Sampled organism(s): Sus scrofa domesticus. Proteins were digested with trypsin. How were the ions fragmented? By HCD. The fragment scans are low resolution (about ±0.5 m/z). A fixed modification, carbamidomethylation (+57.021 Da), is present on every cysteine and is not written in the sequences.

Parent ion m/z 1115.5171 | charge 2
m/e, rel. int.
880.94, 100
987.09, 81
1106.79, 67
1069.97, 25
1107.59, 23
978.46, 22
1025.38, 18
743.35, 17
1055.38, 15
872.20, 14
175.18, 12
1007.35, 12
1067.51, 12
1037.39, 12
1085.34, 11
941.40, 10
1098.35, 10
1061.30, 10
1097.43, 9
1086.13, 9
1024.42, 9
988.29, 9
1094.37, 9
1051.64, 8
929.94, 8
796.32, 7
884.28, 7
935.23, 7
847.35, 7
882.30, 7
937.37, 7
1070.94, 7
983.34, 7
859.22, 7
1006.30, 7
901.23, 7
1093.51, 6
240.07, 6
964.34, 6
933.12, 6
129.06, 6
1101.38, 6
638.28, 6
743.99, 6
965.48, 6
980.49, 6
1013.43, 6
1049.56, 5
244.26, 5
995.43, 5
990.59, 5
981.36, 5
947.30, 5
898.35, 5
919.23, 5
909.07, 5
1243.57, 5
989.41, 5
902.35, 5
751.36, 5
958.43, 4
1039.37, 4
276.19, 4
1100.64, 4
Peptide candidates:
  KEPDCDVYRSHLFFCTR (99%)
Mods: only the fixed ones
Calculated monoisotopic mass: 2229.0095 Da
Precursor error: +4.5 ppm
Intensity explained: 46%
Measured neutral mass: 2229.020 Da
Peak identities:
| m/z | ion |
|---|---|
| 880.94 | y13++ |
| 987.09 | y15++ |
| 1106.79 | parent-H2O++ |
| 743.35 | y11++ |
| 872.20 | y13-H2O++ |
| 175.18 | y1 |
| 1007.35 | b8 |
| 1067.51 | y8 |
| 1051.64 | y16++ |
| 240.07 | b2-H2O |
| 980.49 | y7 |
| 1049.56 | y8-H2O |
| 276.19 | y2 |